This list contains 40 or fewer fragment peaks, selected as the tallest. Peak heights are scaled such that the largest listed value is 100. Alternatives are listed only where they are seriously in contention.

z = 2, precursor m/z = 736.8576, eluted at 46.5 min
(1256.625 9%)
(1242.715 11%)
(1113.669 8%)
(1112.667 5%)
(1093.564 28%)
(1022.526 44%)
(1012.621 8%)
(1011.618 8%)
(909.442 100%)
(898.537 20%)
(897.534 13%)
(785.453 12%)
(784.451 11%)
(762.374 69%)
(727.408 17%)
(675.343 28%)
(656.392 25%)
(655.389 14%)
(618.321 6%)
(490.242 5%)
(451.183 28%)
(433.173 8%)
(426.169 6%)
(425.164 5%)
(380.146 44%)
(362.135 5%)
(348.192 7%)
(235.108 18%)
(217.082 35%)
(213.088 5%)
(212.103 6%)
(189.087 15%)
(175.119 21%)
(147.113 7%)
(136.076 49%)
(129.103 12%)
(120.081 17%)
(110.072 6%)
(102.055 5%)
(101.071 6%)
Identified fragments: 175.12: y1, 618.32: y5, 675.34: y6, 762.37: y7, 909.44: y8, 1022.53: y9, 1093.56: y10, 1256.63: y11, 217.08: b2, 380.15: b3, 451.18: b4, 362.14: b3-H2O, 433.17: b4-H2O, 189.09: a2, 235.11: internal YA, 348.19: internal YAL, 102.06: E immonium, 120.08: F immonium, 136.08: Y immonium
Best hit: SEYALFSGTNVER, 99%
Mods: none
Calculated monoisotopic mass: 1471.6943 Da
Precursor mass error: +4.3 ppm
Intensity explained: 72%
Bond coverage: 8 of 12
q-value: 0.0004
From protein: Thimet oligopeptidase-like (LOC116297513, A0A6P8HZ08)
Stretches of unproven order: S1-E2, T9-E12

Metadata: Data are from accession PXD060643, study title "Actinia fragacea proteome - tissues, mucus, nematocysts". Source species: Actinia fragacea. Sample conditions: extract: SDT buffer protein extract, trypsin digest. Proteins were digested with trypsin. Spectra from Q Exactive HF, fragmentation method HCD.